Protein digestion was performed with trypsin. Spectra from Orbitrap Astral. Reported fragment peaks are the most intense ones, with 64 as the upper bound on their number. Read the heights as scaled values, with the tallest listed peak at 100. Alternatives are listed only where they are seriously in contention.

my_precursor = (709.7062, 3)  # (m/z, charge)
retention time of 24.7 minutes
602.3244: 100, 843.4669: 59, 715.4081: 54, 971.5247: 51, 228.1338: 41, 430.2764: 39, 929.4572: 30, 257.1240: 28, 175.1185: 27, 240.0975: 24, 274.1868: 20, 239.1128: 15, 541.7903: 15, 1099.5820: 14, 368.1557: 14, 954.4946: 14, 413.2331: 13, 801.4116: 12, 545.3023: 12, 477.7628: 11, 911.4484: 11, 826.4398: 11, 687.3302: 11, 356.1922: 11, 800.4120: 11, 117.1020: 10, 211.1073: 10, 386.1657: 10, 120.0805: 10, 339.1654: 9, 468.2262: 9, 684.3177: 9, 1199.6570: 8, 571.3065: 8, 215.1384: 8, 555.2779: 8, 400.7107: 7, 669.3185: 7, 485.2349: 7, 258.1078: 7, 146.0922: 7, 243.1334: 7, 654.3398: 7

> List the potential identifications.
VQGAETTLEVQQQLGDGVVR (prob. 99%)

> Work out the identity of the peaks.
y1 175.12 | b2-NH3 211.11 | internal-TL 215.14 | b2 228.13 | internal-GAE-H2O 240.10 | internal-LE 243.13 | internal-QQ 257.12 | internal-GAE 258.11 | y2 274.19 | b4-NH3 339.17 | b4 356.19 | internal-QGAE 386.17 | y8-H2O^2 413.23 | y4 430.28 | b5 485.23 | y5 545.30 | y6 602.32 | b7-H2O 669.32 | b7 687.33 | y7 715.41 | b8 800.41 | y8-NH3 826.44 | y8 843.47 | b9-H2O 911.45 | b9 929.46 | y9-NH3 954.49 | y9 971.52 | y10 1099.58

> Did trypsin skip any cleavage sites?
No site was missed.

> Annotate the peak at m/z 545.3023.
m/z: 545.3023 | Ion: y5 | Description: the last 5 residues (DGVVR), charge 1+

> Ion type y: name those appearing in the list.
y1, y2, y4, y5, y6, y7, y8, y9 and y10.

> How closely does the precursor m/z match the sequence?
The calculated m/z comes out at 709.7062, for an error of 0.0 ppm.